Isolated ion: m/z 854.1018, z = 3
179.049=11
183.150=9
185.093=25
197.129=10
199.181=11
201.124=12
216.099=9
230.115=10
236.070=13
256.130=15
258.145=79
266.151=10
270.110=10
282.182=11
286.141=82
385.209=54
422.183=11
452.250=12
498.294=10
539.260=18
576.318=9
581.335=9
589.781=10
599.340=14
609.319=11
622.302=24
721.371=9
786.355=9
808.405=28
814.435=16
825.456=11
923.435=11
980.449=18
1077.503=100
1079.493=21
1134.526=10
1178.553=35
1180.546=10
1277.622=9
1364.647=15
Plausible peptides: {"GDIVLTQSPATLSVTPGDSVSLSC[Carbamidomethyl]R": "99%"}
Modifications: carbamidomethylation on C24
Calculated monoisotopic mass: 2559.2850 Da
Bond coverage: 15 of 24
Interpreted peaks:
179.049=11 ?
183.150=9 ?
185.093=25 internal SP
197.129=10 ?
199.181=11 ?
201.124=12 internal LS
216.099=9 internal QS
230.115=10 internal TQ
236.070=13 ?
256.130=15 internal SPA
258.145=79 a3
266.151=10 ?
270.110=10 internal PGD
282.182=11 ?
286.141=82 b3
385.209=54 b4
422.183=11 y3
452.250=12 ?
498.294=10 b5
539.260=18 y10++
576.318=9 ?
581.335=9 b6-H2O
589.781=10 y11++
599.340=14 b6
609.319=11 ?
622.302=24 y5
721.371=9 y6
786.355=9 ?
808.405=28 y7
814.435=16 b8
825.456=11 ?
923.435=11 y8
980.449=18 y9
1077.503=100 y10
1079.493=21 ?
1134.526=10 ?
1178.553=35 y11
1180.546=10 ?
1277.622=9 y12
1364.647=15 y13

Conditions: Digestion protease: trypsin. Instrument: Q Exactive HF (fragmentation by HCD).